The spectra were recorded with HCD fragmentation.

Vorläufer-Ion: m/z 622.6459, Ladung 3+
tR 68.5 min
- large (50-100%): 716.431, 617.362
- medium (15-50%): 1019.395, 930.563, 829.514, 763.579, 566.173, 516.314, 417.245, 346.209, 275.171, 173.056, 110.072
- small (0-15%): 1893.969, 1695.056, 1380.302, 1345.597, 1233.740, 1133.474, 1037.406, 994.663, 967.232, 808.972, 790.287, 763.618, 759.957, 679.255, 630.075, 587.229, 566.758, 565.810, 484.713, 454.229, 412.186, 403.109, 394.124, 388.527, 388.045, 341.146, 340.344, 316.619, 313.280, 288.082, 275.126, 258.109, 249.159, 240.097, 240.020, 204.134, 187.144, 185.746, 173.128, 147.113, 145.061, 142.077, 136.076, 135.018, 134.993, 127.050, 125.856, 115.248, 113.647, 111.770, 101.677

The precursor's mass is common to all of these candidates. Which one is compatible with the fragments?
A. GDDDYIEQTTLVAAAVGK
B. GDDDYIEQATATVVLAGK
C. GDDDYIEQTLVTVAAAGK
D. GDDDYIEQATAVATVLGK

The answer is C.

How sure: confident, 99%
Ion assignments: y7 at 617.362; y8 at 716.431; y5 at 417.245; y3 at 275.171; b2 at 173.056; y6 at 516.314; y10 at 930.563; b5 at 566.173; b9-H2O at 1019.395; y4 at 346.209; y9 at 829.514; y2 at 204.134; b9 at 1037.406; b6 at 679.255; int(DDY) at 394.124; int(EQ) at 258.109; y1 at 147.113; a2 at 145.061; imm. Y at 136.076; b4 at 403.109; b7-H2O at 790.287; b10-NH3 at 1133.474; int(EQ-H2O) at 240.097; b3 at 288.082